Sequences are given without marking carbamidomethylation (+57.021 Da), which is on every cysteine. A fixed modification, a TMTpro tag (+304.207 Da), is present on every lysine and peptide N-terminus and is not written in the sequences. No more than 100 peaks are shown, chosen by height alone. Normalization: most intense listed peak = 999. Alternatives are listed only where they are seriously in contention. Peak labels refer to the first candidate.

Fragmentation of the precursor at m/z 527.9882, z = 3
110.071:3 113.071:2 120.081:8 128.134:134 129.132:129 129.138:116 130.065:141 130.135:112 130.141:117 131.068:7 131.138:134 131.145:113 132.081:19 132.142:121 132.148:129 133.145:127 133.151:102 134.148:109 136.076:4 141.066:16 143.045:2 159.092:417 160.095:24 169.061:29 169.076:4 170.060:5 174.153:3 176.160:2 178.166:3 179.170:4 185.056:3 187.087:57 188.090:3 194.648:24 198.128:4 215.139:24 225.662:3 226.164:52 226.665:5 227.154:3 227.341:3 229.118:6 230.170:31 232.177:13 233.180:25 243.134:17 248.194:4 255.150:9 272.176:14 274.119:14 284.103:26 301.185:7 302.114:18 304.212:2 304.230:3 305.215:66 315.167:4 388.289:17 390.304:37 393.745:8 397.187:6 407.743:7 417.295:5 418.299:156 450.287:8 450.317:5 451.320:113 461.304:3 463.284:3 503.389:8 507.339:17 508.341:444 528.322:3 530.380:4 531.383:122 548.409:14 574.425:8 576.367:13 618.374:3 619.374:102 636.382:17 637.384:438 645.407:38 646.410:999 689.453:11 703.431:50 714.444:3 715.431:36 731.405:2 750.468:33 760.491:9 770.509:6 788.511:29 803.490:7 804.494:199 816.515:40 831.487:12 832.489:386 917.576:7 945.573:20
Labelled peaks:
- 128.134: reporter ion
- 129.132: reporter ion
- 129.138: reporter ion
- 130.135: reporter ion
- 130.141: reporter ion
- 131.138: reporter ion
- 131.145: reporter ion
- 132.142: reporter ion
- 132.148: reporter ion
- 133.145: reporter ion
- 133.151: reporter ion
- 134.148: reporter ion
- 159.092: imm. W
- 160.095: imm. W M+1
- 215.139: int IE-CO
- 226.164: y1^2
- 226.665: y1^2 M+1
- 229.118: int LD
- 243.134: int IE
- 274.119: int DW-CO
- 302.114: int DW
- 305.215: cleaved tag
- 390.304: a1
- 418.299: b1
- 451.320: y1
- 503.389: a2
- 508.341: y2
- 531.383: b2
- 619.374: y3-H2O
- 637.384: y3
- 646.410: b3
- 750.468: y4
- 804.494: a4
- 832.489: b4
- 917.576: a5
- 945.573: b5
Proposed sequence: LLDWIEGK (high, 99%)
Modifications: only the fixed ones; Molecular formula: C62[13C]14H122N12[15N]4O19; Monoisotopic mass: 1580.9423 Da; Mass error: +0.3 ppm; Explained intensity: 85%; Bonds covered: 7 of 7; Species: Rattus norvegicus; Order not fixed by the main ion series: none

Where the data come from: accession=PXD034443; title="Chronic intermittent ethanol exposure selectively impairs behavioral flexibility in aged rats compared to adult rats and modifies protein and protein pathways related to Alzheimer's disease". Species sampled: Rattus norvegicus. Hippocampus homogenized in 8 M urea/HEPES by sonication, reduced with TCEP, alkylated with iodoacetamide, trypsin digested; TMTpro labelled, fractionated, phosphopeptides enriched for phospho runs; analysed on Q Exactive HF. Experimental condition: material: hippocampus; time: aged (70 weeks old at start); tmt mix: ethanol gavage and water gavage rats; fraction: 13. Protein cleavage by trypsin. MS instrument: Q Exactive HF.